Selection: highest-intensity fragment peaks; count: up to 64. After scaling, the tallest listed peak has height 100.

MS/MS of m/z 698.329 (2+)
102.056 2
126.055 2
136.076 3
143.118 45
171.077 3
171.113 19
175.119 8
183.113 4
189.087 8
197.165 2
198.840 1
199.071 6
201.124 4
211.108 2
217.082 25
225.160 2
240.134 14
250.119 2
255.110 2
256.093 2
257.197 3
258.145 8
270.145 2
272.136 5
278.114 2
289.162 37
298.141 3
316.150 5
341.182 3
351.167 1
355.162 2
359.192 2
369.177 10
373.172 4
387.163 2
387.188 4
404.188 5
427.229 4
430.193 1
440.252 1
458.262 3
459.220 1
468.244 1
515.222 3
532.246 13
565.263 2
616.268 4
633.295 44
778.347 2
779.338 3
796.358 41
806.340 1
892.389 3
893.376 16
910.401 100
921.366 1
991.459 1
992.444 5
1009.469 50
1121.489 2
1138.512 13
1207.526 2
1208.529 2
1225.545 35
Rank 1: GISEVNYTQDNR
Est. probability: 99%
PTMs: none; Theoretical neutral mass: 1394.6426 Da; Bond coverage: 10 of 11; Measured neutral mass: 1394.643 Da; Residues whose order the peaks leave open: G1-I2
Assignments: y1 +R at 175.12, y2 +N at 289.16, y3 +D at 404.19, y4 +Q at 532.25, y5 +T at 633.30, y6 +Y at 796.36, y7 +N at 910.40, y8 +V at 1009.47, y9 +E at 1138.51, y10 +S at 1225.55, b2 +GI at 171.11, b3 +S at 258.15, b4 +E at 387.19, y2-NH3 at 272.14, y3-NH3 at 387.16, y4-NH3 at 515.22, y5-NH3 at 616.27, y6-H2O at 778.35, y6-NH3 at 779.34, y7-H2O at 892.39, y7-NH3 at 893.38, y8-H2O at 991.46, y8-NH3 at 992.44, y9-NH3 at 1121.49, y10-H2O at 1207.53, b3-H2O at 240.13, b4-H2O at 369.18, b5-H2O at 468.24, a2 at 143.12, a4 at 359.19, internal IS-H2O at 183.11, internal SE-CO at 189.09, internal SE-H2O at 199.07, internal IS at 201.12, internal SE at 217.08, internal NY-CO at 250.12, internal NY at 278.11, internal SEV-H2O at 298.14, internal SEV at 316.15, internal SEVN at 430.19, imm. E at 102.06, imm. Y at 136.08, y10-H2O isotope at 1208.53

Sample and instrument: Sampled organism(s): Schistosoma mansoni. Conditions of this sample: material: esophageal fragment; time: adult, 45 days after mouse infection. Digestion enzyme: trypsin.